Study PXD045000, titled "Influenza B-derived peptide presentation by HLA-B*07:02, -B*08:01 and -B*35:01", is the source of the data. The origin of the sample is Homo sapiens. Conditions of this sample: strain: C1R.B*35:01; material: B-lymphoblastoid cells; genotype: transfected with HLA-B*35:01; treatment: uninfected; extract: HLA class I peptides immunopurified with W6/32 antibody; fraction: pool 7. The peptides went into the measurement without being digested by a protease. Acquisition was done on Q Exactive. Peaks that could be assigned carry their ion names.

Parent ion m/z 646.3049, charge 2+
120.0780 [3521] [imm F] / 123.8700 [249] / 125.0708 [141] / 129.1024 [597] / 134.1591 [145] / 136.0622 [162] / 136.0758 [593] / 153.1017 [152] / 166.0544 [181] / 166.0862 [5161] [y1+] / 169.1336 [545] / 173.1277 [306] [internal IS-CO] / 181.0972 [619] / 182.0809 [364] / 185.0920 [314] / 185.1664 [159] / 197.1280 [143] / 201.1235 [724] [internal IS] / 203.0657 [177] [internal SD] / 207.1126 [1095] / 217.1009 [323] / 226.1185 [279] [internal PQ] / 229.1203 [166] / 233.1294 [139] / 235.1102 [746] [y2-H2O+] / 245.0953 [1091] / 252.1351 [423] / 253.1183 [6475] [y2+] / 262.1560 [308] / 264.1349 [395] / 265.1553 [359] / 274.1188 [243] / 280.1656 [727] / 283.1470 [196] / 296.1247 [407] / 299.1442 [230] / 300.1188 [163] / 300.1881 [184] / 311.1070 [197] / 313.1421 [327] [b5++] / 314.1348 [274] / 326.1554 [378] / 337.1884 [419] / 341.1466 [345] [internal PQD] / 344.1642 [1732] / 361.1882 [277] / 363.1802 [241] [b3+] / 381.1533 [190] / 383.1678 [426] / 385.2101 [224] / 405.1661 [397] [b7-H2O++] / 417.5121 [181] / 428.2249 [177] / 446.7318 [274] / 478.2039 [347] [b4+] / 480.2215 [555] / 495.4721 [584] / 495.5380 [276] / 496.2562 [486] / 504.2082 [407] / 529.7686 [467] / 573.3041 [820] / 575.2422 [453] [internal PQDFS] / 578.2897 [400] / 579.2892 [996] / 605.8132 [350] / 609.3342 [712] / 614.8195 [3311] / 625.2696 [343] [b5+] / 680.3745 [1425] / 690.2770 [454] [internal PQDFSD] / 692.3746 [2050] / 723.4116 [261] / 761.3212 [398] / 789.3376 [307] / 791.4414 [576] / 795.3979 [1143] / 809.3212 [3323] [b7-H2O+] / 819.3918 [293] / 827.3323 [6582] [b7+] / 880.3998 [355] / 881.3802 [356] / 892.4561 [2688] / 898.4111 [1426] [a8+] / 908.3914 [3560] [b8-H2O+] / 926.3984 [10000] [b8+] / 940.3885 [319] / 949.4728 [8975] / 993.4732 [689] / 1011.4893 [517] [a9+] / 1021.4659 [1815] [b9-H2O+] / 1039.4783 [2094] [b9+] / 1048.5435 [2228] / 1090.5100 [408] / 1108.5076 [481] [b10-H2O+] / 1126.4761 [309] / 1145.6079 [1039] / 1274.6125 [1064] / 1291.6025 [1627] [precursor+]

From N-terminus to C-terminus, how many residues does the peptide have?
Length: 11 residues.

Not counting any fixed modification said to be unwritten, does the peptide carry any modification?
No, there is none to report.

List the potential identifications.
HPQDFSDVISF, 99%

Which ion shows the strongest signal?
You are looking at b8+ at m/z 926.3984, which corresponds to the first 8 residues (HPQDFSDV), charge 1+.